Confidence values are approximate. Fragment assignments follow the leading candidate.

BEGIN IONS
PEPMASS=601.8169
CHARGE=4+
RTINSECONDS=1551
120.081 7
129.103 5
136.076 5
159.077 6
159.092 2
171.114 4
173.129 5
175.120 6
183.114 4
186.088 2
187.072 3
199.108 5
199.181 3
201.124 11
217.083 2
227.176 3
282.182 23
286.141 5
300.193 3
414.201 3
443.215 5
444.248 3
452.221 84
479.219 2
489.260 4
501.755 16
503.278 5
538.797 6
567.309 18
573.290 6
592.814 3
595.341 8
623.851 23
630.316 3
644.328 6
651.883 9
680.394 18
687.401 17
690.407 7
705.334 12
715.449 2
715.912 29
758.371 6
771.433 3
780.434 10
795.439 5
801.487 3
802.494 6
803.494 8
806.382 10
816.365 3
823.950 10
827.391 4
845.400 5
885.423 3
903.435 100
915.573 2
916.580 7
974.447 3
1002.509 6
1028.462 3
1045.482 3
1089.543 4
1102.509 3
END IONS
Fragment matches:
y11²⁺	715.912
y9²⁺	623.851
y8²⁺	567.309
y10²⁺	680.394
y13²⁺	823.950
y12²⁺	780.434
immonium F	120.081
b7	758.371
y1	175.120
b5	573.290
b6	644.328
y7²⁺	503.278
b8	845.400
b2-NH3	199.108
b8-H2O	827.391
b8-H2O²⁺	414.201
b10	1045.482
y12-H2O²⁺	771.433
b9	974.447
b10-NH3	1028.462
b4	444.248
Match: KSDLEANSEALIQE[Carbamidomethyl]IDFLRR (confidence 40%) or KSDLEANSEALIQEID[Carbamidomethyl]FLRR (confidence 35%)
Measured neutral mass: 2403.238 Da

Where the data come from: Digestion was done with trypsin. The measurements used Orbitrap Fusion Lumos as the mass spectrometer and HCD for fragmentation.